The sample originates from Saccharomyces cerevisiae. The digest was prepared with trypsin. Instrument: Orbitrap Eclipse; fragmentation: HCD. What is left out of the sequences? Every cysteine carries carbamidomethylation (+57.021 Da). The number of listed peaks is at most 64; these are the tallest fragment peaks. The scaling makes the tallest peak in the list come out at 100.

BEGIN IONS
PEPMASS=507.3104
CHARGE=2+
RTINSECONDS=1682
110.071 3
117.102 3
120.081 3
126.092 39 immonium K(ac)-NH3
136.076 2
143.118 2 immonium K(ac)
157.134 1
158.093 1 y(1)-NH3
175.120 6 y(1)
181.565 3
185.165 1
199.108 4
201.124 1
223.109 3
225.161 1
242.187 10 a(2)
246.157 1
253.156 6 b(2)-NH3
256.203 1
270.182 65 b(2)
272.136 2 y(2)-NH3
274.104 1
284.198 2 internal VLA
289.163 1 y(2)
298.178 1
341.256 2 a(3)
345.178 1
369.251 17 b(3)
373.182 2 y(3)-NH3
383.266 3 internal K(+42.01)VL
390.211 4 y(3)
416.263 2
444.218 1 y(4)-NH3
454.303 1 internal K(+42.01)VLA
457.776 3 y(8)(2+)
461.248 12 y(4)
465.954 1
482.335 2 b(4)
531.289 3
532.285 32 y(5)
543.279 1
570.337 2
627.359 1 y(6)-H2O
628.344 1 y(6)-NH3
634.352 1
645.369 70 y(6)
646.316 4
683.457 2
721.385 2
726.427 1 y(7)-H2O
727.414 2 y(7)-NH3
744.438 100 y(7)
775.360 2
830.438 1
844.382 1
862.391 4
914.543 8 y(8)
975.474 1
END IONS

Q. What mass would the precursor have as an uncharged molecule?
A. Computed: 1012.606 Da. Method: (m/z − 1.00728) × 2.

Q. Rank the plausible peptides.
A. {"VK(+42.01)VLAATNR": 0.99}

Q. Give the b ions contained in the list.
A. b2, b3 and b4.

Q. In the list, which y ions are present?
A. y1, y2, y3, y4, y5, y6, y7 and y8.

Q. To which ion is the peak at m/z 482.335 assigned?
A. That's b(4) at m/z 482.335, in other words the first 4 residues (VKVL), charge 1+.